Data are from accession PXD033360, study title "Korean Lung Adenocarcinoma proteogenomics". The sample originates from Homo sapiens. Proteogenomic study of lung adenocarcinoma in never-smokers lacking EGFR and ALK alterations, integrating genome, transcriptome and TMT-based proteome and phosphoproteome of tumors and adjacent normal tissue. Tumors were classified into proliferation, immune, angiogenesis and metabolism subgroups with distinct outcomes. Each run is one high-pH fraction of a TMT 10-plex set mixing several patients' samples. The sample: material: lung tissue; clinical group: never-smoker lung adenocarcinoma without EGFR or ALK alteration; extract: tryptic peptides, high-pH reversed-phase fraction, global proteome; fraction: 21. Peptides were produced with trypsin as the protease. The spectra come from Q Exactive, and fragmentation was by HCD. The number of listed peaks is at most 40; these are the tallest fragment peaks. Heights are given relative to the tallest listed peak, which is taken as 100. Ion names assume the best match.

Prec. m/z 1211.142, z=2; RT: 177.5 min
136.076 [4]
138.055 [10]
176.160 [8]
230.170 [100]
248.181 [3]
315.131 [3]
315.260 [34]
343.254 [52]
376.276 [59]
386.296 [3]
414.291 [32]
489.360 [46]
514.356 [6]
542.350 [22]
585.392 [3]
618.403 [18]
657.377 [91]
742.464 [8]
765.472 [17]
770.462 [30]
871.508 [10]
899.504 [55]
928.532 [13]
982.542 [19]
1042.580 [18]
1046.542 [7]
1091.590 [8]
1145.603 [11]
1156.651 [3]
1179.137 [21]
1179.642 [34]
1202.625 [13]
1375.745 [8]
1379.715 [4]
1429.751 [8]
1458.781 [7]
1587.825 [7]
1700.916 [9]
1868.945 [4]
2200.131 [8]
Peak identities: 136.08 Imm-Y; 230.17 intact tag; 315.13 int AQD; 315.26 a1; 343.25 b1; 376.28 y1; 386.30 a2; 414.29 b2; 489.36 y2; 514.36 a3; 542.35 b3; 618.40 y3; 657.38 b4; 742.46 a5; 765.47 y4; 770.46 b5; 871.51 a6; 899.50 b6; 928.53 y5; 982.54 b7-CH4SO; 1042.58 y6; 1046.54 b7; 1145.60 b8-CH4SO; 1179.14 prec-CH4SO²⁺; 1179.64 prec-CH4SO²⁺ M+1; 1202.63 prec-NH3²⁺; 1375.75 y9; 1379.72 b10; 1429.75 b11-CH4SO; 1458.78 y10-CH4SO; 1587.83 y11-CH4SO; 1700.92 y12-CH4SO
Putative IDs:
* (+229.16)-IAQDLEM(+15.99)YGINYFEIK(+229.16)	99%
Chemical formula: C106[13C]8H175N21[15N]2O32S
Explained intensity: 94%
Bonds covered: 13 of 15
Species: Homo sapiens
Neutral mass: 2420.269 Da